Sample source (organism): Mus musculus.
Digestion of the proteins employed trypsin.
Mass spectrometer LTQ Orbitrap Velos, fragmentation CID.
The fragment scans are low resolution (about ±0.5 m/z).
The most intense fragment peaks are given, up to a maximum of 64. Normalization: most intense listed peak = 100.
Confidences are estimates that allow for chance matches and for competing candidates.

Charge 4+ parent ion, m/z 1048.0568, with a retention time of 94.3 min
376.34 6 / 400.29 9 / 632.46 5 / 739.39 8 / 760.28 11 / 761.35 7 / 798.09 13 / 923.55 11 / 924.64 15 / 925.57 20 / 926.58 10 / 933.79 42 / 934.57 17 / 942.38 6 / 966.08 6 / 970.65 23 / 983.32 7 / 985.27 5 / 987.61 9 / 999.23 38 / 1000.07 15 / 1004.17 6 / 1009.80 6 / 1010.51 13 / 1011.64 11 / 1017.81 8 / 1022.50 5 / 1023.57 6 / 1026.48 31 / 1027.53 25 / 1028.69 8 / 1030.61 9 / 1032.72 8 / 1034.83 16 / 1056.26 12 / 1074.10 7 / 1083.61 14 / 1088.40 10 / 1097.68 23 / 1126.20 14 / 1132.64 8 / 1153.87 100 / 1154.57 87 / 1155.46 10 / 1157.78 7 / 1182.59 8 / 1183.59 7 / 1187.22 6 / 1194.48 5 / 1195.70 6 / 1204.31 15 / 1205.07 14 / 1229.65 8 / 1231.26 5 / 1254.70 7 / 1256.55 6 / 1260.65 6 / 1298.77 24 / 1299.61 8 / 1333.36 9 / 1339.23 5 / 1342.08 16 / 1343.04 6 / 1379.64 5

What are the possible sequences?
[+229.1629]-AVPEIWTPAGQQSSTTPVLGPSSTANSITASYQQQK[+229.1629] [0.99]

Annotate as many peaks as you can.
376.34 = y1; 400.29 = b2; 632.46 = y3; 739.39 = b5; 760.28 = y4; 761.35 = y4 isotope; 798.09 = b13++; 923.55 = y5; 925.57 = b6; 926.58 = b6 isotope; 970.65 = y16++; 999.23 = y17++; 1010.51 = y6; 1026.48 = b7; 1027.53 = b7 isotope; 1153.87 = y20++; 1182.59 = y8; 1183.59 = y8 isotope; 1194.48 = b9; 1204.31 = y21++; 1254.70 = y22++; 1342.08 = y24++; 1379.64 = b11

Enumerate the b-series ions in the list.
b2, b5, b6, b7, b9, b11 and b13.

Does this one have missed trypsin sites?
Missed sites: 0.

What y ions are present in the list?
y1, y3, y4, y5, y6, y8, y16, y17, y20, y21, y22 and y24.